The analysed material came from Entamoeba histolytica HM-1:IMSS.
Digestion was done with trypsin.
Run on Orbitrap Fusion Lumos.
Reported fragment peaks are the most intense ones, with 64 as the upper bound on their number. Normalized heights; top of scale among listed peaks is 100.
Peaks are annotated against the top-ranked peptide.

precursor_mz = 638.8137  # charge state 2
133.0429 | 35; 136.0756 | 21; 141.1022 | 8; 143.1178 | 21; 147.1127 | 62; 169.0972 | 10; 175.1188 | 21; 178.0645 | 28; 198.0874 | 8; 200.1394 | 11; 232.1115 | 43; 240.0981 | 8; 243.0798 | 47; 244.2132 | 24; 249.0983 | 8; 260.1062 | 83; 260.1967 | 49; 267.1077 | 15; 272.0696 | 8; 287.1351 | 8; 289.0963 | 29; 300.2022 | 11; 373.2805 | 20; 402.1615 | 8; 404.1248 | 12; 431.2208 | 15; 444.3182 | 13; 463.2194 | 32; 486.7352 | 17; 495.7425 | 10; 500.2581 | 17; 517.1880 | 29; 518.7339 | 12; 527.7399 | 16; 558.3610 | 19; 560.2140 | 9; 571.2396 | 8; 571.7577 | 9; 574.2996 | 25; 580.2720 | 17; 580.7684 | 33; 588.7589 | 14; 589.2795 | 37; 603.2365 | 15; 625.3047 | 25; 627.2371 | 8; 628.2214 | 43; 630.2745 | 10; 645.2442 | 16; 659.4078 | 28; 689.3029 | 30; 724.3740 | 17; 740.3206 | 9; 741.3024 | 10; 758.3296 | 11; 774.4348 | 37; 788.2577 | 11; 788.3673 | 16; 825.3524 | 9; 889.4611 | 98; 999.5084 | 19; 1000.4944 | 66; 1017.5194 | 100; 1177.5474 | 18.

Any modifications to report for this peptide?
Yes, it carries carbamidomethylation on C2.

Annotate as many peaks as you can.
147.11 (y1); 260.20 (y2); 373.28 (y3); 444.32 (y4); 558.36 (y5); 659.41 (y6); 774.43 (y7); 889.46 (y8); 1017.52 (y9); 1177.55 (y10); 589.28 (y10++); 260.11 (b2); 999.51 (y9-H2O); 1000.49 (y9-NH3); 500.26 (y9-H2O++); 580.27 (y10-H2O++); 580.77 (y10-NH3++); 232.11 (a2); 287.14 (int TNA); 289.10 (int C[Carbamidomethyl]Q); 402.16 (int DTNA); 404.12 (int C[Carbamidomethyl]QD); 133.04 (imm(C(cam)))

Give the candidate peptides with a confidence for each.
VC[Carbamidomethyl]QDDTNAILK
How sure: 99%

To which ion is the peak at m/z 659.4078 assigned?
Ion: y6. m/z: 659.4078. Corresponds to the last 6 residues (TNAILK), charge 1+.

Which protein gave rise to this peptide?
I/LWEQ domain protein (EHI_003930, C4M9B6), residues 158 to 168.